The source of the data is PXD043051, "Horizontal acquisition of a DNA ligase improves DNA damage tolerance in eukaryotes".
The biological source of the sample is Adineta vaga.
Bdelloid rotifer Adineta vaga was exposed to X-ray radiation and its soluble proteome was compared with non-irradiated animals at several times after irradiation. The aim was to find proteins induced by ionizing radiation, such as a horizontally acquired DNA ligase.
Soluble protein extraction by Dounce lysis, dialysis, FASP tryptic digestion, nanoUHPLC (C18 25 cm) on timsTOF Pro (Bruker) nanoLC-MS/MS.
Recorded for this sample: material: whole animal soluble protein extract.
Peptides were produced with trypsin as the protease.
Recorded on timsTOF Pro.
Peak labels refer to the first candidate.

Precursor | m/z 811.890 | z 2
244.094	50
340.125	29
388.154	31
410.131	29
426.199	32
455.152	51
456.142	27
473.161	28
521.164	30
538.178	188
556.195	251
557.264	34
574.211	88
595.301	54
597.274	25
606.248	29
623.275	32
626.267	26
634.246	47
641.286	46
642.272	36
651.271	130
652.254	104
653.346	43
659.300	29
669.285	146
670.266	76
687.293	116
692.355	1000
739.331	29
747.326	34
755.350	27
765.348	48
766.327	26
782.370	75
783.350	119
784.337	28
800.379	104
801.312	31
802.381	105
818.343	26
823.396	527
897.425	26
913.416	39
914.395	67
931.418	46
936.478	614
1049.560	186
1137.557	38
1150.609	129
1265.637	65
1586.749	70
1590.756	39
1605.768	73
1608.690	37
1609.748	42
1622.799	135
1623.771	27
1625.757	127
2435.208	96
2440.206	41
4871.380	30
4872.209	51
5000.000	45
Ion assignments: b2 244.094; b3-H2O 340.125; b4-H2O 455.152; b4 473.161; b5-H2O 556.195; b5 574.211; y4 595.301; a6 659.300; b6-H2O 669.285; b6-NH3 670.266; b6 687.293; y5 692.355; b7-H2O 782.370; b7-NH3 783.350; b7 800.379; y6 823.396; b8-H2O 913.416; b8-NH3 914.395; b8 931.418; y7 936.478; y8 1049.560; y9 1150.609; y10 1265.637
Shortlist:
1. ENNDTILMPC[Carbamidomethyl]LFR, probability 0.99
Mods: carbamidomethylation on C10
Molecular formula: C69H111N19O22S2
Monoisotopic mass: 1621.7592 Da
Intensity explained: 65%
Cleavages seen: 8 of 12
Stretches of unproven order: E1-N2, C10-R13